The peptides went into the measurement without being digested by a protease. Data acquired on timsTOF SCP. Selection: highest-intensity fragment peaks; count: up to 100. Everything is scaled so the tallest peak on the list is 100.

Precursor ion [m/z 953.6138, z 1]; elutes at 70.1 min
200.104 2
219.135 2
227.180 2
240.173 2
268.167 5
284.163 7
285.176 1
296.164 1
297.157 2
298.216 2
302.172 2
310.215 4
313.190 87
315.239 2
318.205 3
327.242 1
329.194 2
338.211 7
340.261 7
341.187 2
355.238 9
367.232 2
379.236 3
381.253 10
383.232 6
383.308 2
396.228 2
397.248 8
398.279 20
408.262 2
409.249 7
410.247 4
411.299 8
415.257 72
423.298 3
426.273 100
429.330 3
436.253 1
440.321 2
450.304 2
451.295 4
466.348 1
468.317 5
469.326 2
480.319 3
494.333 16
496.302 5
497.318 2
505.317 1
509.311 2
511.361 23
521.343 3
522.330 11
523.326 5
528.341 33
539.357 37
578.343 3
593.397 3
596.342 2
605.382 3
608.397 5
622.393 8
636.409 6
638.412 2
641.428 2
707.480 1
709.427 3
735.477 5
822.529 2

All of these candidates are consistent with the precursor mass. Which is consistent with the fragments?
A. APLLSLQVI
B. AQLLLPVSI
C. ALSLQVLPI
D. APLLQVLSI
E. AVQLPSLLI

Choose B, AQLLLPVSI. Count of matched b and y ions: 1 for A, 11 for B, 1 for C, 5 for D and 4 for E.

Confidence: 0.99
Fragment annotation: 219.135 y2 | 318.205 y3 | 415.257 y4 | 528.341 y5 | 641.428 y6 | 200.104 b2 | 313.190 b3 | 426.273 b4 | 539.357 b5 | 636.409 b6 | 735.477 b7 | 397.248 y4-H2O | 408.262 b4-H2O | 409.249 b4-NH3 | 521.343 b5-H2O | 522.330 b5-NH3 | 398.279 a4 | 511.361 a5 | 707.480 a7 | 227.180 int(LL) | 284.163 int(PVS) | 310.215 int(LPV) | 340.261 int(LLL) | 355.238 int(QLL) | 423.298 int(LLPV) | 468.317 int(QLLL) | 410.247 b4-NH3 13C | 469.326 int(QLLL) 13C | 523.326 b5-NH3 13C